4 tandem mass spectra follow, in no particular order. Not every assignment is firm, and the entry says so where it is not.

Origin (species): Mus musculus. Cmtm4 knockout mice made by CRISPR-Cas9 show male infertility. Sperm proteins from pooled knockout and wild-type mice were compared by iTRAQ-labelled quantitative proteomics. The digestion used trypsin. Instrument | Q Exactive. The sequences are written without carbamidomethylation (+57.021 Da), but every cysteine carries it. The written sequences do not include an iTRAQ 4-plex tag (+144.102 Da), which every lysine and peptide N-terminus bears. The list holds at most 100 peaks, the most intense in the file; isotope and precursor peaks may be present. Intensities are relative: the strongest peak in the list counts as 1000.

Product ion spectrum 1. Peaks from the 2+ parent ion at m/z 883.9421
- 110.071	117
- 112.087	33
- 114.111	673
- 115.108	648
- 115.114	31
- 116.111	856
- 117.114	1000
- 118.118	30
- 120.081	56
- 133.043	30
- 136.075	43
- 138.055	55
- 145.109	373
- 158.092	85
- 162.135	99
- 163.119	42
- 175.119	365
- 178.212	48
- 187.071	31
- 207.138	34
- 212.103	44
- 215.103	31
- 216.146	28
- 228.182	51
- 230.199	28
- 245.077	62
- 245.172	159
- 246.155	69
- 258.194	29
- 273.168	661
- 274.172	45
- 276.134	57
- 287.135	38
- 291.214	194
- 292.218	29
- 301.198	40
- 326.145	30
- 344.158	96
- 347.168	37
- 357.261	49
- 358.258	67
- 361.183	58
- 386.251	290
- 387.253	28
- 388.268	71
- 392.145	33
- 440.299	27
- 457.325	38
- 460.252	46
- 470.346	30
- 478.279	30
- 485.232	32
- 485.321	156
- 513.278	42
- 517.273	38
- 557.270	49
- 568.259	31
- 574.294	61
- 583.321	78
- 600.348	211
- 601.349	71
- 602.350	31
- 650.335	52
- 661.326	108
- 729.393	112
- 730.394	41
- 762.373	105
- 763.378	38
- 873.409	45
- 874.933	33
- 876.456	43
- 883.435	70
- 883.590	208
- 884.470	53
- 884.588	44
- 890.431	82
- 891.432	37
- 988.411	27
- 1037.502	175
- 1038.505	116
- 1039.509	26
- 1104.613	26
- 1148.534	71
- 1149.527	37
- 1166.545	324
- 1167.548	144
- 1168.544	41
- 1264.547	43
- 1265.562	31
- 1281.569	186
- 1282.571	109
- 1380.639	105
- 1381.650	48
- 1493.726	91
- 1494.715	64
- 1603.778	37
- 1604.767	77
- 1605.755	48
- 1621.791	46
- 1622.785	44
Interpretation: unknown

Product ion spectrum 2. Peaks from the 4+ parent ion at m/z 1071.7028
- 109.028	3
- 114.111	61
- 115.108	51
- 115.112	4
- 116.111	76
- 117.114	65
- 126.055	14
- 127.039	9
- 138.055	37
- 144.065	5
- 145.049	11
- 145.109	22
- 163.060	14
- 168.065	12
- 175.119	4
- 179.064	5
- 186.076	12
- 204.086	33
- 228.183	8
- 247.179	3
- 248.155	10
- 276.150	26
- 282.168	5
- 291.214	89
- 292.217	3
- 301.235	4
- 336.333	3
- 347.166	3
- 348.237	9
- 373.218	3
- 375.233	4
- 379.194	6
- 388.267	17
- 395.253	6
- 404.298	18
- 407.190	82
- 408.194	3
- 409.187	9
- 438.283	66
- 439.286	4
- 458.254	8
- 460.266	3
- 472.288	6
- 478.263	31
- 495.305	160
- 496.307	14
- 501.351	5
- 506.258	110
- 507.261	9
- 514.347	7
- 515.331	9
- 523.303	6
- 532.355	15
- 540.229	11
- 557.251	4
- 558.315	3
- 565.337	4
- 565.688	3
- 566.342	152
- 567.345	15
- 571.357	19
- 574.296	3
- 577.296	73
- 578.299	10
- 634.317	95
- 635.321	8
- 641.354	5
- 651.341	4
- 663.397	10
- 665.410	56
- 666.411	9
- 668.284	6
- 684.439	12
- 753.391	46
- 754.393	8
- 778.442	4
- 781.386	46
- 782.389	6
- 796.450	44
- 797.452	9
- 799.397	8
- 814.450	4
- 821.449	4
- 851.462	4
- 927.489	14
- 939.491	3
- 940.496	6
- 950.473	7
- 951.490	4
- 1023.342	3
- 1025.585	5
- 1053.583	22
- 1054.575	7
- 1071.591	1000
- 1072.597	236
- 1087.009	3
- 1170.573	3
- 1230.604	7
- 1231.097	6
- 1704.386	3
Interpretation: no confident match

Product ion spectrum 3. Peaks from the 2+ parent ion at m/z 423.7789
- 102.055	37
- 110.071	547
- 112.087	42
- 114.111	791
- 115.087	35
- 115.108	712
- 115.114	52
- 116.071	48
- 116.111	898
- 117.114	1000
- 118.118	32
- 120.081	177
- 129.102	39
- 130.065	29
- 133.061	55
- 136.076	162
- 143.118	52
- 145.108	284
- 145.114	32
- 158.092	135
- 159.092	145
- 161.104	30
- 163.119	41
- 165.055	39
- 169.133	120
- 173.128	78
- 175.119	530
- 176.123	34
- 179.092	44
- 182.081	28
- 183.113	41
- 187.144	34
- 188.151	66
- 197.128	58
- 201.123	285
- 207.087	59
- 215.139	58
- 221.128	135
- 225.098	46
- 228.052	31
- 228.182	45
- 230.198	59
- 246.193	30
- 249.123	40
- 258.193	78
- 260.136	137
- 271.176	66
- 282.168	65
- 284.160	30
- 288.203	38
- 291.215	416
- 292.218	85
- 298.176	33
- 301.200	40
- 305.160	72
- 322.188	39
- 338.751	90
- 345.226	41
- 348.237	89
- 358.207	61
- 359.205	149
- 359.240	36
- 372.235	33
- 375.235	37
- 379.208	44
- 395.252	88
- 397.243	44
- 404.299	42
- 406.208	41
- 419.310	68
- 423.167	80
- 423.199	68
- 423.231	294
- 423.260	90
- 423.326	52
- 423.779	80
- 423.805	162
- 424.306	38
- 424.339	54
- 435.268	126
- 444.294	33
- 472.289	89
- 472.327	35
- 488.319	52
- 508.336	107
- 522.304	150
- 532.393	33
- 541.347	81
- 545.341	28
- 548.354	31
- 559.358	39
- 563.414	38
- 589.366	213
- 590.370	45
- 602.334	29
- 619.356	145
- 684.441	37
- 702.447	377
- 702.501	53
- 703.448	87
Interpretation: no reliable match

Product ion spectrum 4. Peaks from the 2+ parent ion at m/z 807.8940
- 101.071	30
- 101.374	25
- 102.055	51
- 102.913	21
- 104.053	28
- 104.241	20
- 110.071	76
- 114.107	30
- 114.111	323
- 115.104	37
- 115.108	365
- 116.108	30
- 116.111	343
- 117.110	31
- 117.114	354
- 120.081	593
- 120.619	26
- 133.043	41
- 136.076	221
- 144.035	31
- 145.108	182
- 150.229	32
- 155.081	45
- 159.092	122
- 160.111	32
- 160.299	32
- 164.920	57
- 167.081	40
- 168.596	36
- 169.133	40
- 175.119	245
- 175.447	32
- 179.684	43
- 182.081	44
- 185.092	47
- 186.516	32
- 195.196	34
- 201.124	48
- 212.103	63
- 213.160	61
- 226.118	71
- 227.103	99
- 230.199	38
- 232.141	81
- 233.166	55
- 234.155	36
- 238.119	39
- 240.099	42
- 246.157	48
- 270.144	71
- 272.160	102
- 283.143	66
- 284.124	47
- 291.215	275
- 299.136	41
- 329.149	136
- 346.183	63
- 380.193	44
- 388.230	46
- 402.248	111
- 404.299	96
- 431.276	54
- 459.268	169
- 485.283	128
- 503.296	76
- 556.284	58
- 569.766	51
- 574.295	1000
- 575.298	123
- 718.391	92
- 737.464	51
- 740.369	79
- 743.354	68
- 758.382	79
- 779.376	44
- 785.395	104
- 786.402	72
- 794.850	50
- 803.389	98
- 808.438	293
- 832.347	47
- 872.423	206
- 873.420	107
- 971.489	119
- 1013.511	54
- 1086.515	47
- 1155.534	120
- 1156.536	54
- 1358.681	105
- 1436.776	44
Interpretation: unassigned